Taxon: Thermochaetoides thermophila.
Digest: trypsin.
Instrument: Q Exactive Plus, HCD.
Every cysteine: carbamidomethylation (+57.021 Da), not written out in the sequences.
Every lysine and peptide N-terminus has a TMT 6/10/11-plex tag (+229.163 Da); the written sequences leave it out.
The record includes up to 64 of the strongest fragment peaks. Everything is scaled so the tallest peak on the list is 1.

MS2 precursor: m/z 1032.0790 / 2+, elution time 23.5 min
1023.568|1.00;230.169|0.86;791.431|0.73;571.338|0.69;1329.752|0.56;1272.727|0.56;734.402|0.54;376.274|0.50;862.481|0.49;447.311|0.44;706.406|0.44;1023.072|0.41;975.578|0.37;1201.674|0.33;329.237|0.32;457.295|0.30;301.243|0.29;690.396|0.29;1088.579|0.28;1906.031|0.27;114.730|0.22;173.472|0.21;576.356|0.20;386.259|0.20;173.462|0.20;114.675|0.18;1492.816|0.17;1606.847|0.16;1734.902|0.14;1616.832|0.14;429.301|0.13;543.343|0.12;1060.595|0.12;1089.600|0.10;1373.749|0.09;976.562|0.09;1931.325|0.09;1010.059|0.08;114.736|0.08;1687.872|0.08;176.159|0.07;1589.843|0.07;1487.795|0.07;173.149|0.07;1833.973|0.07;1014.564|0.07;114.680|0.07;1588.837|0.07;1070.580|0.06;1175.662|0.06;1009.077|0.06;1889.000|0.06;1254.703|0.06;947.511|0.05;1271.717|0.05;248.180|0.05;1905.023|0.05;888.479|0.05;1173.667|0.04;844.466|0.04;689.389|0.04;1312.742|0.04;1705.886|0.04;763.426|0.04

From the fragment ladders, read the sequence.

The uncharged mass of the precursor at m/z 1032.0790 (2+) is 2062.143 Da.

From the C-terminus, the y series, with water plus one proton (19.018) as its origin:
y1 376.274: +357.256 = K(+229.16)
y2 447.311: +71.037 = A
y3 576.356: +129.045 = E
y4 690.396: +114.040 = N
y6 862.481: +172.085 = a gap that may be A + T (this step gives no order)
y7 975.578: +113.097 = L/I
y ion 1329.752: +354.174 = residues not identified by this step
y ion 1492.816: +163.064 = Y
y ion 1606.847: +114.031 = N
y ion 1734.902: +128.055 = a gap that may be Q, or A + G (this step gives no order)
Between the last y ion and the whole peptide (MH+): 328.25 = V with the terminal +229.16

Stepping through the b ions from the N-terminus, beginning from a proton (1.007):
b1 329.237: +328.230 = V with the terminal +229.16
b2 386.259: +57.022 = G
b3 457.295: +71.036 = A
b4 571.338: +114.043 = N
b5 734.402: +163.064 = Y
b6 791.431: +57.029 = G
b7 888.479: +97.048 = P
b9 1088.579: +200.100 = a gap that may be L/I + S, or T + V (this step gives no order)
b10 1201.674: +113.095 = L/I
b11 1272.727: +71.053 = A

b 1272.727 plus y 690.396 differs from the neutral mass plus two protons by 101.03 = T

These steps get as far as VGANYGP[200.100 Da]LATNEAK, leaving the gaps open. Any L could be I.

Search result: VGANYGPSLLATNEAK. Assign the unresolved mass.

- SL: calculated 200.116, observed 200.100
Calculated mass 2062.146 Da; observed 2062.143 Da.

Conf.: 99%
Assigned peaks: 376.274: y1, 447.311: y2, 576.356: y3, 690.396: y4, 862.481: y6, 975.578: y7, 1175.662: y9, 1329.752: y11, 1492.816: y12, 1606.847: y13, 1734.902: y15, 329.237: b1, 386.259: b2, 457.295: b3, 571.338: b4, 734.402: b5, 791.431: b6, 888.479: b7, 1088.579: b9, 1201.674: b10, 1272.727: b11, 1373.749: b12, 1487.795: b13, 1616.832: b14, 1687.872: b15, 844.466: y6-H2O, 1312.742: y11-NH3, 1588.837: y13-H2O, 1589.843: y13-NH3, 1070.580: b9-H2O, 1254.703: b11-H2O, 301.243: a1, 429.301: a3, 543.343: a4, 706.406: a5, 763.426: a6, 1060.595: a9, 1023.072: p-H2O²⁺, 1023.568: p-NH3²⁺, 230.169: tag ion